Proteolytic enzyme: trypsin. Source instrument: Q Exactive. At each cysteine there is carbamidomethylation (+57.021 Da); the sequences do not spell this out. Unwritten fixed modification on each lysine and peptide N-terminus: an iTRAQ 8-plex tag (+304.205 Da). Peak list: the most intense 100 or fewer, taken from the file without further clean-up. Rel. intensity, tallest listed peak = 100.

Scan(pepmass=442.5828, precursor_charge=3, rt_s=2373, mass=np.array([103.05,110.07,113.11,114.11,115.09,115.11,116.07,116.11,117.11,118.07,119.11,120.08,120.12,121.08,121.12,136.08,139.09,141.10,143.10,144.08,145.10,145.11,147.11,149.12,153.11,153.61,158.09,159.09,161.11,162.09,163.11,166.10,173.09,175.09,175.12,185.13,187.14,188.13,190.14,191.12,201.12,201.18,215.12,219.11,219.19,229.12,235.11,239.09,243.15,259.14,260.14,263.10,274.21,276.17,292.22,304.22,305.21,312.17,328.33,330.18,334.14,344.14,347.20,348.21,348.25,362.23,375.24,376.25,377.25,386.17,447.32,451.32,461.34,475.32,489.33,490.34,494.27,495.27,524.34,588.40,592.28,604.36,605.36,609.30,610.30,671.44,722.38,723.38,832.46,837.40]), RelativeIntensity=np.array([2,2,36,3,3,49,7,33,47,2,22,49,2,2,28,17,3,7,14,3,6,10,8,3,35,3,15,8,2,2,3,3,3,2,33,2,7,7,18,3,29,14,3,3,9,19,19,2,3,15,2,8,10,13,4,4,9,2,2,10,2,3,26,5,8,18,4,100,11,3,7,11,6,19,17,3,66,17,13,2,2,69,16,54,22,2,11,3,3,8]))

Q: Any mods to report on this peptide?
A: No, none.

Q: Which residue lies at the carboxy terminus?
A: It is arginine (R).

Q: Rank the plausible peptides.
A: {"ALDIDFATR": "secure, 99%"}

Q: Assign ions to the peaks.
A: 113.11 = reporter ion; 114.11 = reporter ion; 115.11 = reporter ion; 116.11 = reporter ion; 117.11 = reporter ion; 119.11 = reporter ion; 120.12 = reporter ion; 121.12 = reporter ion; 158.09 = y1-NH3+; 173.09 = internal AT; 175.12 = y1+; 191.12 = internal FA-CO; 201.12 = internal LD-CO; 219.11 = internal FA; 229.12 = internal LD; 235.11 = internal DF-CO; 259.14 = y2-NH3+; 260.14 = y2-NH3+ iso1; 263.10 = internal DF; 276.17 = y2+; 305.21 = tag ion; 330.18 = y3-NH3+; 344.14 = internal DID; 347.20 = y3+; 348.21 = y3+ iso1; 348.25 = a1+; 376.25 = b1+; 377.25 = b1+ iso1; 461.34 = a2+; 489.33 = b2+; 490.34 = b2+ iso1; 494.27 = y4+; 495.27 = y4+ iso1; 604.36 = b3+; 605.36 = b3+ iso1; 609.30 = y5+; 610.30 = y5+ iso1; 722.38 = y6+; 723.38 = y6+ iso1; 832.46 = b5+; 837.40 = y7+